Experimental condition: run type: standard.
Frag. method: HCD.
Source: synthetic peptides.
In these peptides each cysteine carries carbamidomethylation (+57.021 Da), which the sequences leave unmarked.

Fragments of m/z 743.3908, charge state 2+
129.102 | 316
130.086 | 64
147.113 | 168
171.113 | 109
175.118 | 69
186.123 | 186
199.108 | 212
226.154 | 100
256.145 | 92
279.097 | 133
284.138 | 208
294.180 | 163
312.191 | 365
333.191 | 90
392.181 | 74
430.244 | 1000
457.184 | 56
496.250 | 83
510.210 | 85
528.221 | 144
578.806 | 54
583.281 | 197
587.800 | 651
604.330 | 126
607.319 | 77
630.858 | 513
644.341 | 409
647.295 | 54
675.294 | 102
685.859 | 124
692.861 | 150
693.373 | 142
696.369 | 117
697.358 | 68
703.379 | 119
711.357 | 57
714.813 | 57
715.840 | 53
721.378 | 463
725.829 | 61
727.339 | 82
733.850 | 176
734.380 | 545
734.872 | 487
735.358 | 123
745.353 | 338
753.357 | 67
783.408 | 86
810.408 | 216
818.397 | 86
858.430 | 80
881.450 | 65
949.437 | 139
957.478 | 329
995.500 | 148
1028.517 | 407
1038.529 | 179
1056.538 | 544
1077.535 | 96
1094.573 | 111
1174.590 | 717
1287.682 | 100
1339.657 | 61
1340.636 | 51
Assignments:
m/z 147.113: y(1)+ +K
m/z 333.191: y(2)+ +W
m/z 430.244: y(3)+ +P
m/z 703.379: y(6)+ +SSV
m/z 818.397: y(7)+ +D
m/z 949.437: y(8)+ +M
m/z 1077.535: y(9)+ +K
m/z 1174.590: y(10)+ +P
m/z 587.800: y(10)++
m/z 1287.682: y(11)+ +L
m/z 644.341: y(11)++
m/z 692.861: y(12)++ +P
m/z 199.108: b(2)+ +TP
m/z 312.191: b(3)+ +L
m/z 783.408: b(7)+
m/z 957.478: b(9)+ +SS
m/z 1056.538: b(10)+ +V
m/z 1339.657: b(12)+ +PW
m/z 129.102: y(1)-H2O+
m/z 130.086: y(1)-NH3+
m/z 294.180: b(3)-H2O+
m/z 1038.529: b(10)-H2O+
m/z 171.113: a(2)+
m/z 734.380: precursor-H2O++
m/z 734.872: precursor-NH3++
m/z 226.154: int(PK)
m/z 256.145: int(PW-CO)
m/z 284.138: int(PW)
ID: TPLPKMDSSVPWK
Est. probability: 0.99
Mods: none; Chemical formula: C68H108N16O19S; Calculated mass: 1484.7697 Da; Matched intensity: 60%; Backbone bonds with an ion: 11 of 12; Observed mass: 1484.767 Da; Residues the ladder does not order: none